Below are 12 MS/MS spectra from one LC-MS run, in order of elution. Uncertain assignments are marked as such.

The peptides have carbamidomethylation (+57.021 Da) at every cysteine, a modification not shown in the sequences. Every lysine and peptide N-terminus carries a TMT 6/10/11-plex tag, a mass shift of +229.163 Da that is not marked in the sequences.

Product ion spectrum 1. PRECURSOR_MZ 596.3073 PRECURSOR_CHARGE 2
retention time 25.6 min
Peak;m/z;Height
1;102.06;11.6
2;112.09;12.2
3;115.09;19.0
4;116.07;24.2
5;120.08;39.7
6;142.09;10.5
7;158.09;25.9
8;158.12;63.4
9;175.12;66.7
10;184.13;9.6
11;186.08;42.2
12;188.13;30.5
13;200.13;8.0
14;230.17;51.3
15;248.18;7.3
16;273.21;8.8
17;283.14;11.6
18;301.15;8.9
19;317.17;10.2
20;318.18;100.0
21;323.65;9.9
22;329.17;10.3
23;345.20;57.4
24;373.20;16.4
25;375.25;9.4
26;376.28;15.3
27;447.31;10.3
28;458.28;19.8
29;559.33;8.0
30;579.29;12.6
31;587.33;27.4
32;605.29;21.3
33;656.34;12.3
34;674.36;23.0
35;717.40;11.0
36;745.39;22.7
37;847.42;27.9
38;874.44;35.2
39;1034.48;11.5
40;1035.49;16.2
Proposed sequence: DLESAEE(+14.02)R
Probability: 0.90
Source protein: 26S proteasome non-ATPase regulatory subunit 3 (Psmd3, P14685)
Species: Mus musculus
Precursor neutral mass: 1190.600 Da
Residues whose order the peaks leave open: none
Peaks accounted for: {"y_1": 175.12, "y_2": 318.18, "y_5": 605.29, "y_7": 847.42, "b_1": 345.20, "b_2": 458.28, "b_3": 587.33, "b_4": 674.36, "b_5": 745.39, "b_6": 874.44, "y_1-NH3": 158.09, "y_2-NH3": 301.15, "b_4-H2O": 656.34, "a_3": 559.33, "a_5": 717.40, "imm. E": 102.06, "imm. R-NH3": 112.09, "whole tag": 230.17}

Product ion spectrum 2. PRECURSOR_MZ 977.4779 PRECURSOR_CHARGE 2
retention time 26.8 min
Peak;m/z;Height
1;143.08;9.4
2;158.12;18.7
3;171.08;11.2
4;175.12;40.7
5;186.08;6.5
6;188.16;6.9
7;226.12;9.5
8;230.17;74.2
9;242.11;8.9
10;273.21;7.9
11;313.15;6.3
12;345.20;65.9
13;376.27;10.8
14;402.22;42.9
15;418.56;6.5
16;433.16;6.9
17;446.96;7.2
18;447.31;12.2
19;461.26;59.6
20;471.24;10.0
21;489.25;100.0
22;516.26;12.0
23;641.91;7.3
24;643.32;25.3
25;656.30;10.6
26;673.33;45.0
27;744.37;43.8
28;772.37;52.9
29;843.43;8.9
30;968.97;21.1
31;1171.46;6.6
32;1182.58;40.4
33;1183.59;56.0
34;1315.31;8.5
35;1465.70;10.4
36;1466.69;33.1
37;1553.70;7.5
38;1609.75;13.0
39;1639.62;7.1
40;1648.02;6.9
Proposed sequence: DGSPGEPGANGLP(+15.99)GAAGER
Probability: 0.35
Precursor neutral mass: 1952.941 Da
Peaks accounted for: {"y_1": 175.12, "y_7": 673.33, "y_9": 843.43, "y_13": 1182.58, "y_16": 1465.70, "y_18": 1609.75, "b_1": 345.20, "b_2": 402.22, "b_3": 489.25, "b_5": 643.32, "b_6": 772.37, "y_7-NH3": 656.30, "b_3-H2O": 471.24, "a_3": 461.26, "a_6": 744.37, "prec-NH3(2+)": 968.97, "int(AA)": 143.08, "int(P(+15.99)G)": 171.08, "int(PGA)": 226.12, "int(GSP)": 242.11, "int(P(+15.99)GAA)": 313.15, "whole tag": 230.17, "y_13+i": 1183.59}

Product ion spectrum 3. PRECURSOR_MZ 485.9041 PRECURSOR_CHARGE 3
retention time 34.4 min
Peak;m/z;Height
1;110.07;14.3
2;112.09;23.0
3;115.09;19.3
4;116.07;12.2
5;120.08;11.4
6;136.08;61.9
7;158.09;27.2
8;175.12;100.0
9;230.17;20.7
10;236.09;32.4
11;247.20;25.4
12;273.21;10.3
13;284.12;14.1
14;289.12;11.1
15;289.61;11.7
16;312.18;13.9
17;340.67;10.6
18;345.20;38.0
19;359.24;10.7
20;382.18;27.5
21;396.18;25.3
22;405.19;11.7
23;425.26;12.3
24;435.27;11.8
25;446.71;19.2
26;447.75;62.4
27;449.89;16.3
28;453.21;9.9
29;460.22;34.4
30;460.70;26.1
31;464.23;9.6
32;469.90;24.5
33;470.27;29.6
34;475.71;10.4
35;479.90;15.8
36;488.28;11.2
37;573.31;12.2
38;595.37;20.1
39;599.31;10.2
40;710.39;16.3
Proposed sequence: DQSLQEELAR, carrying a calcium ion in place of two protons (+37.947 Da) at an undetermined site
Probability: 0.40
Precursor neutral mass: 1454.690 Da
Peaks accounted for: {"y_1": 175.12, "y_3": 359.24, "y_4": 488.28, "b_1": 345.20, "y_1-NH3": 158.09, "y_4-H2O": 470.27, "prec-H2O(3+)": 479.90, "imm. R-NH3": 112.09, "whole tag": 230.17}

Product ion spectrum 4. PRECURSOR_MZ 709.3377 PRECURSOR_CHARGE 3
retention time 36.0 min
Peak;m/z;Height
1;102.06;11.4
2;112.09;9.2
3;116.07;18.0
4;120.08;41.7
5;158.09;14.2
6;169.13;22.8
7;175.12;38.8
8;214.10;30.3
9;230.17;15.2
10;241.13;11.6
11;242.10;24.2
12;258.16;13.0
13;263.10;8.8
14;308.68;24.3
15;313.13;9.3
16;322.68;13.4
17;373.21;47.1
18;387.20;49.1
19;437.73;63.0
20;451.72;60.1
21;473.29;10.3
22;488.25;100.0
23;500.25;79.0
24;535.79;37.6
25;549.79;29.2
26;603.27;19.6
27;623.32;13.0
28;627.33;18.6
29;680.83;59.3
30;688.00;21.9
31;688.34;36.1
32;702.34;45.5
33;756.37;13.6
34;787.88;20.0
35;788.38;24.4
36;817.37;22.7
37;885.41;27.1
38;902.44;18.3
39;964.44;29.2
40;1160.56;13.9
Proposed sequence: EREEEPVFDVDSE(+14.02)M(+15.99)R
Probability: 0.85
Source protein: Titin (Ttn, A2ASS6)
Species: Mus musculus
Precursor neutral mass: 2124.991 Da
Residues whose order the peaks leave open: E1-R2, V10-D11, S12-M14
Peaks accounted for: {"y_1": 175.12, "b_2(2+)": 258.16, "b_3(2+)": 322.68, "b_4(2+)": 387.20, "b_5": 902.44, "b_5(2+)": 451.72, "b_6(2+)": 500.25, "b_7(2+)": 549.79, "b_8(2+)": 623.32, "b_9(2+)": 680.83, "b_11(2+)": 787.88, "y_1-NH3": 158.09, "y_4-CH4SO": 488.25, "y_5-CH4SO": 603.27, "y_6-CH4SO": 702.34, "y_7-CH4SO": 817.37, "y_8-CH4SO": 964.44, "y_10-CH4SO": 1160.56, "b_3-NH3": 627.33, "b_4-NH3": 756.37, "b_5-NH3": 885.41, "prec-CH4SO(3+)": 688.00, "int(FD)": 263.10, "imm. E": 102.06, "imm. R-NH3": 112.09, "imm. F": 120.08, "whole tag": 230.17, "prec-CH4SO(3+)+i": 688.34, "b_11(2+)+i": 788.38}

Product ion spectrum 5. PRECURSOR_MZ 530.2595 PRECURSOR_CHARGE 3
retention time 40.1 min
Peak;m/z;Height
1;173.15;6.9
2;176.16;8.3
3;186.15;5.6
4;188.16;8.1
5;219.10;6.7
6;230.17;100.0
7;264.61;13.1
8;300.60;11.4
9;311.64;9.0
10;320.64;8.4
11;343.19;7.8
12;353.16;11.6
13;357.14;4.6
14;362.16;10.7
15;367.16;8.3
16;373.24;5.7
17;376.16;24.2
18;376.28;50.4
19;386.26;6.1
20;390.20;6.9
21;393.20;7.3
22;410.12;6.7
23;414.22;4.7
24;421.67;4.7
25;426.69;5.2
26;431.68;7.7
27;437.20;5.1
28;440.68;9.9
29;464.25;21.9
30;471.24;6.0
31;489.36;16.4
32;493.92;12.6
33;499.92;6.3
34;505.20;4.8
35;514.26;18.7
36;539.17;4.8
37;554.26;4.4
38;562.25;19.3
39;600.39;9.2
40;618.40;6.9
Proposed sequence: CGDLEEELK with a calcium ion in place of two protons (+37.947 Da) (unlocalised)
Probability: 0.90
Precursor neutral mass: 1587.757 Da
Peaks accounted for: {"y_1": 376.28, "y_2": 489.36, "y_3": 618.40, "y_4(2+)": 393.20, "y_6(2+)": 514.26, "b_1": 390.20, "b_3": 562.25, "y_3-H2O": 600.39, "int(LEE(+37.95))": 410.12, "int(LEE(+37.95)E)": 539.17, "whole tag": 230.17}

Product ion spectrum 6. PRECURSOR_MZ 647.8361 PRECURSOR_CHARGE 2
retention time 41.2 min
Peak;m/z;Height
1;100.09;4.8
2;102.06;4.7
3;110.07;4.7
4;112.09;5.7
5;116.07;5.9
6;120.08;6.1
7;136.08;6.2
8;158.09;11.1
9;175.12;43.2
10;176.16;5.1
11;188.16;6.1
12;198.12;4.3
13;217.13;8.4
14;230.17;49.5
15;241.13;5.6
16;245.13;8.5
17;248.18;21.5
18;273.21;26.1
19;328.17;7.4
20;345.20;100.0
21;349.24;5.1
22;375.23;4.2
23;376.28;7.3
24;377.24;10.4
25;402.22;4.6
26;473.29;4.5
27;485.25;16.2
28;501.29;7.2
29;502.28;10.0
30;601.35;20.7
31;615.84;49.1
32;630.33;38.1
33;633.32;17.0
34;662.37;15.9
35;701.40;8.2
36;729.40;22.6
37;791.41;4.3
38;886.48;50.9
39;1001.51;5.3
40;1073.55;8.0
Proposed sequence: N(+0.98)GVEVPFM(+15.99)R
Probability: 0.85
Not ruled out: N(+0.98)GVEVP(+15.99)FMR, 0.15
Source protein: Phosphatidylinositol 4-kinase alpha (Pi4ka, E9Q3L2)
Species: Mus musculus
Precursor neutral mass: 1293.658 Da
Residues whose order the peaks leave open: P6-M8
Peaks accounted for, taking the likeliest candidate: {"y_1": 175.12, "b_1": 345.20, "b_2": 402.22, "b_3": 501.29, "b_4": 630.33, "b_5": 729.40, "y_1-NH3": 158.09, "y_4-CH4SO": 502.28, "y_5-CH4SO": 601.35, "y_8-CH4SO": 886.48, "a_3": 473.29, "a_5": 701.40, "prec-CH4SO(2+)": 615.84, "imm. E": 102.06, "imm. R-NH3": 112.09, "imm. F": 120.08, "whole tag": 230.17}

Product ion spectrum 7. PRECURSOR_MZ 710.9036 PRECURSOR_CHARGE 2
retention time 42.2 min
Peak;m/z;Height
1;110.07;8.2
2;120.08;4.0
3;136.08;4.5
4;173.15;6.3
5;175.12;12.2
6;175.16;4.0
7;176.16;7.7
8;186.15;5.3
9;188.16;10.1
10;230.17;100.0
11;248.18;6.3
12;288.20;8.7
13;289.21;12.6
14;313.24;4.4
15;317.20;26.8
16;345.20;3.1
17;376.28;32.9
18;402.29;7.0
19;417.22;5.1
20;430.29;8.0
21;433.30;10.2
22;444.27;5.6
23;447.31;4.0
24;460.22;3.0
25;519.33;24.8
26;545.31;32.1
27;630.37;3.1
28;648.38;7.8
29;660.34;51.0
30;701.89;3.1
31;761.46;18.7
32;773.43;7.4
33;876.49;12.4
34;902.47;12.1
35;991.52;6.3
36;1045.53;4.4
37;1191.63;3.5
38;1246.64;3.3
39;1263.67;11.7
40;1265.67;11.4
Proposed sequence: SIDDLEE(+14.02)K
Probability: 0.90
Precursor neutral mass: 1419.793 Da
Residues whose order the peaks leave open: none
Peaks accounted for: {"y_1": 376.28, "y_2": 519.33, "y_3": 648.38, "y_4": 761.46, "y_5": 876.49, "y_6": 991.52, "b_1": 317.20, "b_2": 430.29, "b_3": 545.31, "b_4": 660.34, "b_5": 773.43, "b_6": 902.47, "b_7": 1045.53, "y_3-H2O": 630.37, "a_1": 289.21, "a_2": 402.29, "prec-H2O(2+)": 701.89, "whole tag": 230.17}

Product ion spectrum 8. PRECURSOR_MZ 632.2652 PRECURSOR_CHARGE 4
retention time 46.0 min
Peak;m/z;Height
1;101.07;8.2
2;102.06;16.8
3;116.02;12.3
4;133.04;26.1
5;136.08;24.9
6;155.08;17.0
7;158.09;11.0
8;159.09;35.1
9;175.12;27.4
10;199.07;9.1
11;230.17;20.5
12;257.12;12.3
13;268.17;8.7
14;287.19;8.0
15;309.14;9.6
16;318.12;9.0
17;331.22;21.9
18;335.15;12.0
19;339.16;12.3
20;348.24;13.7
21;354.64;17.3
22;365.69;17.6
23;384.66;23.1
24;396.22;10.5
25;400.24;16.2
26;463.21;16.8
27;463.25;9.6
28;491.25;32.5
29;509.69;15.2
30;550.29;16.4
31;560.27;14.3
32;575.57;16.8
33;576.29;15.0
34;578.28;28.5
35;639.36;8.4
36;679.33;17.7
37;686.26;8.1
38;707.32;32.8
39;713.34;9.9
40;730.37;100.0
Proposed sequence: TCSECQELYWGDPGLQCR with a calcium ion in place of two protons (+37.947 Da) (unlocalised)
Probability: 0.90
Source protein: Laminin subunit beta-2 (Lamb2, Q61292)
Species: Mus musculus
Precursor neutral mass: 2525.032 Da
Peaks accounted for: {"y_1": 175.12, "y_2": 335.15, "y_3": 463.21, "y_4": 576.29, "y_6": 730.37, "y_6(2+)": 365.69, "b_1": 331.22, "b_2": 491.25, "b_3": 578.28, "b_4": 707.32, "y_1-NH3": 158.09, "y_2-NH3": 318.12, "y_6-NH3": 713.34, "b_3-H2O": 560.27, "a_2": 463.25, "a_3": 550.29, "a_4": 679.33, "int(PG)": 155.08, "int(PGL)": 268.17, "int(PGLQ)": 396.22, "imm. Q": 101.07, "imm. E": 102.06, "imm. C(cam)": 133.04, "imm. Y": 136.08, "imm. W": 159.09, "whole tag": 230.17}

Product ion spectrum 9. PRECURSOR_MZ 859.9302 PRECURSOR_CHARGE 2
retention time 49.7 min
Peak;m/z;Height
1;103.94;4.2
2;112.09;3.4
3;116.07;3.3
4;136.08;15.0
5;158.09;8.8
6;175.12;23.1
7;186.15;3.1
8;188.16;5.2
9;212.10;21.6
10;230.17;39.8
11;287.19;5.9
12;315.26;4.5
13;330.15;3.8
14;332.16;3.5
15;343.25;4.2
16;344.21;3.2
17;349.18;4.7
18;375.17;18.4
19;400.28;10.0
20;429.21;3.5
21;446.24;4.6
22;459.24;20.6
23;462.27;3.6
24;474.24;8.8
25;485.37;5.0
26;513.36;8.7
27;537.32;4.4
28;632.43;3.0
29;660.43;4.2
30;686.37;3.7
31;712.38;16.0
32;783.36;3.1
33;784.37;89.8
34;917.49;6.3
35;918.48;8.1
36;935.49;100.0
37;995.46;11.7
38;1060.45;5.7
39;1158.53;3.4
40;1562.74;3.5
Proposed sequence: GGDDLD(-18.01)PNYVLSSR
Probability: 0.45
Not ruled out: GGDD(-18.01)LDPNYVLSSR, 0.45
Precursor neutral mass: 1717.846 Da
Peaks accounted for, taking the likeliest candidate: {"y_1": 175.12, "y_3": 349.18, "y_4": 462.27, "y_8": 935.49, "b_1": 287.19, "b_2": 344.21, "b_3": 459.24, "b_6": 784.37, "b_8": 995.46, "b_9": 1158.53, "y_1-NH3": 158.09, "y_3-NH3": 332.16, "y_8-H2O": 917.49, "int(PN)": 212.10, "int(PNY)": 375.17, "int(PNYV)": 474.24, "imm. R-NH3": 112.09, "imm. Y": 136.08, "whole tag": 230.17}

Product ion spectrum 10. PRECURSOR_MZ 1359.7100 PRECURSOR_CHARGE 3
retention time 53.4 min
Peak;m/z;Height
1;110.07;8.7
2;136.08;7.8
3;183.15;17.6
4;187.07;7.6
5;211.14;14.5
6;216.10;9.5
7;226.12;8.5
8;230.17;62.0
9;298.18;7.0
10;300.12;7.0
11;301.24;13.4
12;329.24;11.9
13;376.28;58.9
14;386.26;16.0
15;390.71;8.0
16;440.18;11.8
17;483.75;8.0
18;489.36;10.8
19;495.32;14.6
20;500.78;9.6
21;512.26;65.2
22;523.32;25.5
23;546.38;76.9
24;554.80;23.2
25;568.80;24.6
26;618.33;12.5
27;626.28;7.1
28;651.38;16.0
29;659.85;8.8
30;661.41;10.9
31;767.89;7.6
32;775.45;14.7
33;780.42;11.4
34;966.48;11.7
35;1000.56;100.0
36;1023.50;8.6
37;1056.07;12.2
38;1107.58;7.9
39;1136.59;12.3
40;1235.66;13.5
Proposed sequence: VGHQEGEGLVTECLPSN(+0.98)GTSVLPLSQGVPQNDGLK picked at isotope +1
Probability: 0.75
Not ruled out: VGHQEGEGLVTECLPSNGTSVLPLSQGVPQNDGLK picked at isotope +2, 0.15
Source protein: Xin actin-binding repeat-containing protein 1 (Xirp1, O70373)
Species: Mus musculus
Precursor neutral mass: 4076.108 Da (M+1 peak)
Peaks accounted for, taking the likeliest candidate: {"y_1": 376.28, "y_2": 489.36, "y_3": 546.38, "y_4": 661.41, "y_5": 775.45, "y_7": 1000.56, "y_7(2+)": 500.78, "b_1": 329.24, "b_2": 386.26, "b_3": 523.32, "b_4": 651.38, "b_5": 780.42, "b_5(2+)": 390.71, "b_7": 966.48, "b_7(2+)": 483.75, "b_8": 1023.50, "b_8(2+)": 512.26, "b_9": 1136.59, "b_9(2+)": 568.80, "b_10": 1235.66, "b_10(2+)": 618.33, "b_11-H2O(2+)": 659.85, "a_1": 301.24, "a_3": 495.32, "int(LP-CO)": 183.15, "int(EG)": 187.07, "int(LP)": 211.14, "int(SQ)": 216.10, "int(PQ)": 226.12, "int(LPS)": 298.18, "int(PSN(+0.98))": 300.12, "imm. H": 110.07, "whole tag": 230.17}

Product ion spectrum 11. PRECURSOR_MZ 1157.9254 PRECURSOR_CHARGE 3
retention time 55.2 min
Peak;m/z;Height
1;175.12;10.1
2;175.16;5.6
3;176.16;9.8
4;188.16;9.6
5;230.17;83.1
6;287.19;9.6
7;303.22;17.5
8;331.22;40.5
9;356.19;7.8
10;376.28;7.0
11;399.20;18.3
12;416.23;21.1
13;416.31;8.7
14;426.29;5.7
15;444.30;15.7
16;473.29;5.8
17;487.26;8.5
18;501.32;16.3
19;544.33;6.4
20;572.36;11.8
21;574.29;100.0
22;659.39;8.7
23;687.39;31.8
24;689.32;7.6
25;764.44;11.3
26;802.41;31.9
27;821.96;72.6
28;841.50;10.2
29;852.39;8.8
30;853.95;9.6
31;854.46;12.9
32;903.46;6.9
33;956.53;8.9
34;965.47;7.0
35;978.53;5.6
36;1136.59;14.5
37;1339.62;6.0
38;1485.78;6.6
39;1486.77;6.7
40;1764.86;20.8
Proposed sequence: TLGADDTM(+15.99)LAKDPASGICTLLYDSAPSGR picked at isotope +1
Probability: 0.99
Source protein: Phosphorylase b kinase regulatory subunit alpha, skeletal muscle isoform (Phka1, P18826)
Species: Mus musculus
Precursor neutral mass: 3470.754 Da (M+1 peak)
Residues whose order the peaks leave open: M8-D12, P13-I17, C18-L20, P26-G28
Peaks accounted for: {"y_1": 175.12, "y_4": 416.23, "y_5": 487.26, "y_6": 574.29, "y_7": 689.32, "y_8": 852.39, "y_9": 965.47, "y_12": 1339.62, "y_17": 1764.86, "b_1": 331.22, "b_2": 444.30, "b_3": 501.32, "b_4": 572.36, "b_5": 687.39, "b_6": 802.41, "b_7": 903.46, "b_12(2+)": 853.95, "y_4-NH3": 399.20, "b_2-H2O": 426.29, "a_1": 303.22, "a_2": 416.31, "a_5": 659.39, "int(KD)": 473.29, "int(AKD)": 544.33, "whole tag": 230.17, "b_12(2+)+i": 854.46}

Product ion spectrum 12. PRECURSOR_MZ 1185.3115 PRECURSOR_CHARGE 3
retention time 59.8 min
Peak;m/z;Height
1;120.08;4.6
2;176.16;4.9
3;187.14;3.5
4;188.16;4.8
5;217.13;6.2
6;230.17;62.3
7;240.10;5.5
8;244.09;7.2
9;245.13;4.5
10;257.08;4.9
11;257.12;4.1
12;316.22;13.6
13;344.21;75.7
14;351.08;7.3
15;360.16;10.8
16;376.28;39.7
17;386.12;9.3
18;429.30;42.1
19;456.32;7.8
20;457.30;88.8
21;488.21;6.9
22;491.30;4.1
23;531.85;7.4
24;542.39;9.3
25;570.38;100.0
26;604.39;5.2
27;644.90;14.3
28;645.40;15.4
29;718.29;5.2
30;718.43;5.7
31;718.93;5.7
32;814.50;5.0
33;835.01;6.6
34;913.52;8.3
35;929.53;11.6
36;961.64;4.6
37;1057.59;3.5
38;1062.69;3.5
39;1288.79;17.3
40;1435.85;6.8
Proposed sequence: NIIPFDQM(+15.99)TIDDLNEIFPETKLDK picked at isotope +1
Probability: 0.98
Source protein: ATP synthase peripheral stalk subunit d, mitochondrial (Atp5pd, Q9DCX2)
Species: Mus musculus
Precursor neutral mass: 3552.913 Da (M+1 peak)
Residues whose order the peaks leave open: P4-F5, M8-I16, P18-E19
Peaks accounted for: {"y_1": 376.28, "y_2": 491.30, "y_3": 604.39, "y_4": 961.64, "y_5": 1062.69, "y_5(2+)": 531.85, "y_7": 1288.79, "y_7(2+)": 644.90, "y_8": 1435.85, "y_8(2+)": 718.43, "b_1": 344.21, "b_2": 457.30, "b_3": 570.38, "b_5": 814.50, "b_6": 929.53, "b_7": 1057.59, "a_1": 316.22, "a_2": 429.30, "a_3": 542.39, "int(PF-CO)": 217.13, "int(DQ)": 244.09, "int(PF)": 245.13, "int(PFD)": 360.16, "int(PFDQ)": 488.21, "int(PETKLD)": 913.52, "imm. F": 120.08, "whole tag": 230.17, "y_7(2+)+i": 645.40, "y_8(2+)+i": 718.93}

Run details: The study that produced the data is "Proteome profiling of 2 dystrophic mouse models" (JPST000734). Biological source: Mus musculus. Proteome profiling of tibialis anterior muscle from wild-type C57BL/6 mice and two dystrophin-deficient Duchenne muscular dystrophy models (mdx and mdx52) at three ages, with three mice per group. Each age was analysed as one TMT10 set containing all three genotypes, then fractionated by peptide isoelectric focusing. Recorded for this sample: strain: C57BL/6 background; material: tibialis anterior muscle; health: mixed: healthy and Duchenne muscular dystrophy models; time: 80 weeks of age; multiplexed genotypes: wild type, mdx, mdx52 (3 mice each); fraction: IEF fraction 19. Peptides were produced with trypsin as the protease. Mass spectrometer Q Exactive, fragmentation HCD.